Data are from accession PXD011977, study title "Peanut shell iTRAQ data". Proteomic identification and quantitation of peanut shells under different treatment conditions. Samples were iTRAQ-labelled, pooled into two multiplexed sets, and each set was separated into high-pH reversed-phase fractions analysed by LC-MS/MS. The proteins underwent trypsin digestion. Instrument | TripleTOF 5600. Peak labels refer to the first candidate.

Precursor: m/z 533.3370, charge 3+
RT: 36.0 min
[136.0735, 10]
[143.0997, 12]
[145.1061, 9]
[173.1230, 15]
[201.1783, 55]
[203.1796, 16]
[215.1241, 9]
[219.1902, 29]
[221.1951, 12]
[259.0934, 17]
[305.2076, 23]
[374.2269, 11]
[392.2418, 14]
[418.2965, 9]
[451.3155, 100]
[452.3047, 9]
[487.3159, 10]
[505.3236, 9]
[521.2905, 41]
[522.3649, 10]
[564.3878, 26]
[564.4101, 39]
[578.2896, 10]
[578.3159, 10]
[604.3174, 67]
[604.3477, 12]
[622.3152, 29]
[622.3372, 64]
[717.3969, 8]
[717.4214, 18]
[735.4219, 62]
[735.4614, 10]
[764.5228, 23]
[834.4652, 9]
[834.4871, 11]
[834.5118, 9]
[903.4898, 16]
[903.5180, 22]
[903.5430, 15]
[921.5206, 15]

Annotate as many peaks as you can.
392.2418 b(1), 451.3155 y(1), 521.2905 b(2), 564.4101 y(2), 604.3174 b(3)-H2O, 622.3372 b(3), 735.4219 b(4), 764.5228 y(4), 834.4871 b(5), 903.5180 b(6)-H2O, 921.5206 b(6)

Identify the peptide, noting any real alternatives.
(itraq8)-SETLVSLLK(itraq8)
Estimated probability: 99%